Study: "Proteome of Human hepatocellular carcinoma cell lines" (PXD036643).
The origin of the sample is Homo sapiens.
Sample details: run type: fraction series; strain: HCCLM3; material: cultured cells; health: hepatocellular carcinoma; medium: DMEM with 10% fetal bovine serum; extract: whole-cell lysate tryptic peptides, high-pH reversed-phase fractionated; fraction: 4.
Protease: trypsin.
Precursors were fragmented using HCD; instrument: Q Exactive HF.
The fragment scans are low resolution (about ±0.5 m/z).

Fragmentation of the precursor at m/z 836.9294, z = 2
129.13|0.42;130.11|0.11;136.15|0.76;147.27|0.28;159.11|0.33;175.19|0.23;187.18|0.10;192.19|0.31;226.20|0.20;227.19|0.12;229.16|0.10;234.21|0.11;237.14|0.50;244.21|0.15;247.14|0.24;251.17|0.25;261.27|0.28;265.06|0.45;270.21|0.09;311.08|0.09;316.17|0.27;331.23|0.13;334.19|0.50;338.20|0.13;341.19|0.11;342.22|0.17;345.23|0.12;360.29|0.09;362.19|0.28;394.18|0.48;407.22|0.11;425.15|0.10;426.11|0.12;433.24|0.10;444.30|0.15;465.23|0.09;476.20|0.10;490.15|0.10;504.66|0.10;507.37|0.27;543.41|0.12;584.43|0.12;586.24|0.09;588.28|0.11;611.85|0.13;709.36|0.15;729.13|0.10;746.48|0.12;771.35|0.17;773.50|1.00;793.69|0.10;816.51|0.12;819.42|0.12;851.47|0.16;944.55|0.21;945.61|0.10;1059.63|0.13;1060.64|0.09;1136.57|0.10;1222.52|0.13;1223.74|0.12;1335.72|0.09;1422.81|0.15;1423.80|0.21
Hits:
1. YTSVYDKNNLLTNK: 0.99
Modifications: none; Molecular formula: C74H117N19O25; Monoisotopic mass: 1671.8468 Da; Precursor mass error: -1.5 ppm; Matched intensity: 37%; Bonds covered: 9 of 13; Taxon: Homo sapiens; Peptide ends: one end was not made by the enzyme; Residues the ladder does not order: Y1-T2, S3-V4
Peak annotations:
129.13|0.42 "y_1-H2O";130.11|0.11 "?";136.15|0.76 "?";147.27|0.28 "y_1";159.11|0.33 "?";175.19|0.23 "?";187.18|0.10 "?";192.19|0.31 "?";226.20|0.20 "?";227.19|0.12 "?";229.16|0.10 "?";234.21|0.11 "?";237.14|0.50 "a_2";244.21|0.15 "y_2-NH3";247.14|0.24 "b_2-H2O";251.17|0.25 "?";261.27|0.28 "y_2";265.06|0.45 "b_2";270.21|0.09 "?";311.08|0.09 "?";316.17|0.27 "?";331.23|0.13 "?";334.19|0.50 "b_3-H2O";338.20|0.13 "?";341.19|0.11 "?";342.22|0.17 "?";345.23|0.12 "y_3-NH3";360.29|0.09 "?";362.19|0.28 "y_3";394.18|0.48 "?";407.22|0.11 "?";425.15|0.10 "?";426.11|0.12 "?";433.24|0.10 "b_4-H2O";444.30|0.15 "?";465.23|0.09 "?";476.20|0.10 "?";490.15|0.10 "?";504.66|0.10 "?";507.37|0.27 "?";543.41|0.12 "b_9^2";584.43|0.12 "?";586.24|0.09 "a_5";588.28|0.11 "y_5";611.85|0.13 "y_10^2";709.36|0.15 "?";729.13|0.10 "b_6";746.48|0.12 "?";771.35|0.17 "?";773.50|1.00 "?";793.69|0.10 "?";816.51|0.12 "y_7";819.42|0.12 "?";851.47|0.16 "?";944.55|0.21 "y_8";945.61|0.10 "y_8 iso1";1059.63|0.13 "y_9";1060.64|0.09 "y_9 iso1";1136.57|0.10 "?";1222.52|0.13 "y_10";1223.74|0.12 "?";1335.72|0.09 "?";1422.81|0.15 "?";1423.80|0.21 "?"